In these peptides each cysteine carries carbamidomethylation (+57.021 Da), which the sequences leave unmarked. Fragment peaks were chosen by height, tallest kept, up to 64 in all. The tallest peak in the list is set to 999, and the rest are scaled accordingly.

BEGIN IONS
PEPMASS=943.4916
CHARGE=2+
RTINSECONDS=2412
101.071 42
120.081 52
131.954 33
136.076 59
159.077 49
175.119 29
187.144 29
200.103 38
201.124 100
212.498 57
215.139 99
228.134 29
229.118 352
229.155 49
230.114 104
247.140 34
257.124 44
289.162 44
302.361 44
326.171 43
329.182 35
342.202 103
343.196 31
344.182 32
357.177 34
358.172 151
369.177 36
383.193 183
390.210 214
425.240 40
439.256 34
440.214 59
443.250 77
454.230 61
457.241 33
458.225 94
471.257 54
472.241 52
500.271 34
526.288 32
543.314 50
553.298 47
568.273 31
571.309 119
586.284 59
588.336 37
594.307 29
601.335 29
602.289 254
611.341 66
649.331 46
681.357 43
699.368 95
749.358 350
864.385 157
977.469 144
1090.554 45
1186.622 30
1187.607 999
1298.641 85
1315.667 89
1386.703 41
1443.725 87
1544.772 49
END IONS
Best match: VEITGAQPILDFPN(+0.98)TGGR (prob. 0.98)
Elemental formula: C83H132N22O28
Precursor error: +5.6 ppm
Bond coverage: 14 of 17
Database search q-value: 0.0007
Neutral mass: 1884.969 Da
Fragment ions:
| m/z | ion |
|---|---|
| 101.071 | Q immonium |
| 120.081 | F immonium |
| 159.077 | int(TG) |
| 175.119 | y1 |
| 187.144 | int(IT-CO) |
| 200.103 | int(AQ) |
| 201.124 | a2 |
| 215.139 | int(IT) |
| 229.118 | b2 |
| 230.114 | int(TGA) |
| 257.124 | int(GAQ) |
| 289.162 | y3 |
| 326.171 | int(EIT-H2O) |
| 342.202 | b3 |
| 343.196 | int(ITGA) |
| 344.182 | int(EIT) |
| 358.172 | int(TGAQ) |
| 390.210 | y4 |
| 425.240 | b4-H2O |
| 439.256 | int(PILD) |
| 443.250 | b4 |
| 500.271 | b5 |
| 543.314 | a6 |
| 553.298 | b6-H2O |
| 571.309 | b6 |
| 594.307 | y11^2+ |
| 602.289 | y6 |
| 649.331 | y12-H2O^2+ |
| 681.357 | b7-H2O |
| 699.368 | b7 |
| 749.358 | y7 |
| 864.385 | y8 |
| 977.469 | y9 |
| 1090.554 | y10 |
| 1187.607 | y11 |
| 1298.641 | y12-NH3 |
| 1315.667 | y12 |
| 1386.703 | y13 |
| 1443.725 | y14 |
| 1544.772 | y15 |

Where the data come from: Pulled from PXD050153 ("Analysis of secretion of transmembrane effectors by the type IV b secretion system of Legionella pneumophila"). The sample derives from Legionella pneumophila. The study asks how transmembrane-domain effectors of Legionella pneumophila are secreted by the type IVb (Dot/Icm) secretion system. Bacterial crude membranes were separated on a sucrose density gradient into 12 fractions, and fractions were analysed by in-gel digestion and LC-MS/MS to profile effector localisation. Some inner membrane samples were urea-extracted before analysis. enzyme=trypsin. Instrument: Q Exactive; fragmentation: HCD.